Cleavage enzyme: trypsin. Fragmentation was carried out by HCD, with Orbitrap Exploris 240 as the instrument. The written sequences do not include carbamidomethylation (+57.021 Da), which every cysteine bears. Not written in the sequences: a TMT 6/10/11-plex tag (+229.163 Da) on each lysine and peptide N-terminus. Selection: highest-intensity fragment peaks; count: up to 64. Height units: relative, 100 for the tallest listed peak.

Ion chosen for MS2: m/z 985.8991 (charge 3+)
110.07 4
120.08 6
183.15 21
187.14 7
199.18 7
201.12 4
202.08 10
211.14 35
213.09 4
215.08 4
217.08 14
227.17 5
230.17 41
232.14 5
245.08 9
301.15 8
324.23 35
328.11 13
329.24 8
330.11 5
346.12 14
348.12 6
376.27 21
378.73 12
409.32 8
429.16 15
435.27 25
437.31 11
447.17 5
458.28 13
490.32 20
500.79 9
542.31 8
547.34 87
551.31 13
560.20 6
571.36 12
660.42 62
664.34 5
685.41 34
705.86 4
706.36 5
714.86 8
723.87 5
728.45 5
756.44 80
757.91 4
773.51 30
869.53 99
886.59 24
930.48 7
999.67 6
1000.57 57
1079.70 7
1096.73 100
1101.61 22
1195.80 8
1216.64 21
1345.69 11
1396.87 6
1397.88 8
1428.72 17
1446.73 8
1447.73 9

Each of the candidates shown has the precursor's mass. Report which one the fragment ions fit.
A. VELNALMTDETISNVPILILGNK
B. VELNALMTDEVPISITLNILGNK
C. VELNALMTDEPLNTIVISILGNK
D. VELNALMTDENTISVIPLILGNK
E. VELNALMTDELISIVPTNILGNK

Answer: A

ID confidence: 99%
Fragment ions:
ion	m/z
internal PI-CO	183.15
internal IL-CO	199.18
internal IS	201.12
internal SN	202.08
internal PI	211.14
internal TD	217.08
internal IL	227.17
cleaved tag	230.17
internal DE	245.08
internal SNV	301.15
internal PIL	324.23
internal TDE-H2O	328.11
b1	329.24
internal MTD-H2O	330.11
internal TDE	346.12
internal MTD	348.12
y1	376.27
internal PILI	437.31
internal TDET	447.17
b2	458.28
y2	490.32
y3	547.34
b3	571.36
y4	660.42
b4	685.41
a5	728.45
b5	756.44
y5	773.51
b6	869.53
y6	886.59
y7	999.67
b7	1000.57
y8-NH3	1079.70
y8	1096.73
b8	1101.61
y9	1195.80
b9	1216.64
b10	1345.69
y11	1396.87
y11 M+1	1397.88
b11-H2O	1428.72
b11	1446.73
b11 M+1	1447.73